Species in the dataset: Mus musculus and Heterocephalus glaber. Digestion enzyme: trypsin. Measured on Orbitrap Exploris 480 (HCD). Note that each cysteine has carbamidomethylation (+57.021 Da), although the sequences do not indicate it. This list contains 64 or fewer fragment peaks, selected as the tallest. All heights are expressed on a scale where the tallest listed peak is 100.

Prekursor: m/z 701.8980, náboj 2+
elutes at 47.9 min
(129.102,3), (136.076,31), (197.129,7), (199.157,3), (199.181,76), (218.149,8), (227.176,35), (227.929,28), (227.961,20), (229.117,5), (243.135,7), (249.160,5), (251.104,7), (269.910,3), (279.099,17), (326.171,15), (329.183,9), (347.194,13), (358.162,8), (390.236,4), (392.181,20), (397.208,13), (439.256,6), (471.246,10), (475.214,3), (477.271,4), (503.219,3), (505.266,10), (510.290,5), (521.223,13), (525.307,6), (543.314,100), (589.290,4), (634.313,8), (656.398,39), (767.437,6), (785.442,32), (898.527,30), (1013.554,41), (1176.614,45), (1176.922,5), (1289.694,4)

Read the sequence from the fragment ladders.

The precursor ion (m/z 701.8980, charge 2+) has a neutral mass of 1401.781 Da.

y series, C-terminal residue first, counted from water plus a proton (19.018):
y2 218.149: +199.131 = tentatively A + K, order unknown
y3 347.194: +129.045 = E
y5 543.314: +196.120 = tentatively P + V, order unknown
y6 656.398: +113.084 = L/I
y7 785.442: +129.044 = E
y8 898.527: +113.085 = L/I
y9 1013.554: +115.027 = D
y10 1176.614: +163.060 = Y
y11 1289.694: +113.080 = L/I
From: last y ion; to: whole peptide (MH+); difference: 113.09 = L/I

b ladder (N-terminus first), start = proton (1.007):
b2 227.176: +226.169 = maybe L/I + L/I
b3 390.236: +163.060 = Y
b4 505.266: +115.030 = D

Combined: LLYDLEL[gap 196.120]E[gap 199.131]. These steps give only the mass of each gap. L is written for L/I.

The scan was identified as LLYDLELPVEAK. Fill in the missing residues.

The gap of 196.120 is PV, calculated 196.121.
The gap of 199.131 is AK, calculated 199.132.
The peptide's calculated mass is 1401.776 Da.

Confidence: secure
Peak labels: [(543.31, "y5+"), (199.18, "a2+"), (1176.61, "y10+"), (1013.55, "y9+"), (656.40, "y6+"), (227.18, "b2+"), (785.44, "y7+"), (136.08, "imm Y"), (898.53, "y8+"), (392.18, "LYD internal"), (279.10, "YD internal"), (326.17, "PVE internal"), (397.21, "PVEA internal"), (347.19, "y3+"), (521.22, "YDLE internal"), (505.27, "b4+"), (471.25, "DLEL internal"), (329.18, "y3-H2O+"), (358.16, "DLE internal"), (218.15, "y2+"), (251.10, "YD-CO internal"), (197.13, "PV internal"), (243.14, "LE internal"), (525.31, "y5-H2O+"), (439.26, "ELPV internal"), (767.44, "y7-H2O+"), (229.12, "DL internal"), (1289.69, "y11+"), (477.27, "a4+"), (390.24, "b3+"), (129.10, "y1-H2O+")]